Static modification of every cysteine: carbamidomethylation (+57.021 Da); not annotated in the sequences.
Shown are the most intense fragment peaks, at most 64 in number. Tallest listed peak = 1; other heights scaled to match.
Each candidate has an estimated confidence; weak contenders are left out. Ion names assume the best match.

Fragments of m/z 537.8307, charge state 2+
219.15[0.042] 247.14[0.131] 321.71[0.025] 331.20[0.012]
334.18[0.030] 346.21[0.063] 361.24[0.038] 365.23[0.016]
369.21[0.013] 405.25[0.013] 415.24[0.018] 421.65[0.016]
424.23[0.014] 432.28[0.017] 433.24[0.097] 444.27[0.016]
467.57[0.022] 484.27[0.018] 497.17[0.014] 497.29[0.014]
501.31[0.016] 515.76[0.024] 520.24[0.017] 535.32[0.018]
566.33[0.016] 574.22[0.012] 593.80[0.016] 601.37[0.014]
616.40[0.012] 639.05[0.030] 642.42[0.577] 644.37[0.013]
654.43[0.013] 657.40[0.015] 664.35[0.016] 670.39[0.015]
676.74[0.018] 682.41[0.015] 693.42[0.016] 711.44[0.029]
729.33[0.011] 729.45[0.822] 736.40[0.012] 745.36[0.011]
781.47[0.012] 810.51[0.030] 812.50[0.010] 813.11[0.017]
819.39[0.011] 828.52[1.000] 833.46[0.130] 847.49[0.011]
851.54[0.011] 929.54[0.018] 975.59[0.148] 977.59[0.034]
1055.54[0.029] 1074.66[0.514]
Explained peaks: 219.15 is a2, 247.14 is b2, 321.71 is y5++, 346.21 is b3, 361.24 is y2, 365.23 is y6++, 369.21 is internal-SPLA, 415.24 is b4-H2O, 432.28 is y3, 433.24 is b4, 642.42 is y5, 711.44 is y6-H2O, 729.45 is y6, 810.51 is y7-H2O, 828.52 is y7, 975.59 is y8, 1074.66 is parent
Best match: VFVSPLAK[+86.0368]K
Chance of being right: 85%
Not ruled out: something unlisted (confidence 15%)
Mods: hydroxyisobutyrylation on K8
Chemical formula: C52H87N11O13
Calculated monoisotopic mass: 1073.6485 Da
Precursor error: -1.5 ppm
Share of listed intensity explained: 82%
Bond coverage: 6 of 8
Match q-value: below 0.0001
Organism: Mus musculus

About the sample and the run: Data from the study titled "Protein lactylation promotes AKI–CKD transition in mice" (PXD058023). Sample origin: Mus musculus. Sample conditions: material: kidney. Protease: trypsin. The mass spectrometer was timsTOF Pro. Note that fragments of known charge are reported as if singly charged.